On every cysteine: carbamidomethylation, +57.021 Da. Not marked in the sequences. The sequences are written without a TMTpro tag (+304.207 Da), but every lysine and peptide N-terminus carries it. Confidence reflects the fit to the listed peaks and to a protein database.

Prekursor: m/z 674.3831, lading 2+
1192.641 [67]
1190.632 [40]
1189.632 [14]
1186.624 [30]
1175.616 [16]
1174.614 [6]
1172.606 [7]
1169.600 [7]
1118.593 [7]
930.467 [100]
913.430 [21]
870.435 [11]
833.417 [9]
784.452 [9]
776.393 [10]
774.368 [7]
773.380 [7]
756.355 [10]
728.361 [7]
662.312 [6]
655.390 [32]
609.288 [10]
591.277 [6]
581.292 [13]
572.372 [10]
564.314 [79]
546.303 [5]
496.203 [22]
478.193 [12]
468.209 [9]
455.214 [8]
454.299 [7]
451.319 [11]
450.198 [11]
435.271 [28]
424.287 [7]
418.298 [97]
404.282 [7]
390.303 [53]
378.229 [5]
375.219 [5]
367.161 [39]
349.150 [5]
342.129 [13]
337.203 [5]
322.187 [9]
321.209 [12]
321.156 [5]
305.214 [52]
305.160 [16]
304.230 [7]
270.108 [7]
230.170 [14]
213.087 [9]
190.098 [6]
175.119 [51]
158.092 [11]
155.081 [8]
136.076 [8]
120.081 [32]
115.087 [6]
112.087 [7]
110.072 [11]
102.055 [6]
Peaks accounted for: y1 175.119, y2 322.187, y3 435.271, y4 564.314, y6 776.393, y7 833.417, y8 930.467, b1 418.298, b3 572.372, b5 784.452, y1-NH3 158.092, y2-NH3 305.160, y4-H2O 546.303, y5-NH3 662.312, a1 390.303, internal-PG 155.081, internal-PD 213.087, internal-GPD 270.108, internal-PDE 342.129, internal-PGPD 367.161, internal-PDEL 455.214, internal-PGPDE 496.203, internal-PGPDEL 609.288, Imm-E 102.055, Imm-R-NH3 112.087, Imm-F 120.081, intact tag 305.214
Possible identities:
#1 LPGPDELFR, probability 99%
PTMs: only the fixed ones
Calculated monoisotopic mass: 1346.7519 Da
Precursor error: -0.2 ppm
Share of listed intensity explained: 60%
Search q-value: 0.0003
Protein's organism: Homo sapiens

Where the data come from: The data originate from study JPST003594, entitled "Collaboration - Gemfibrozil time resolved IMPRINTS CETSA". Sample species: Homo sapiens. Recorded for this sample: strain: PC3; fraction: 12. Proteolysis was carried out with trypsin. Data were collected with HCD fragmentation on Q Exactive.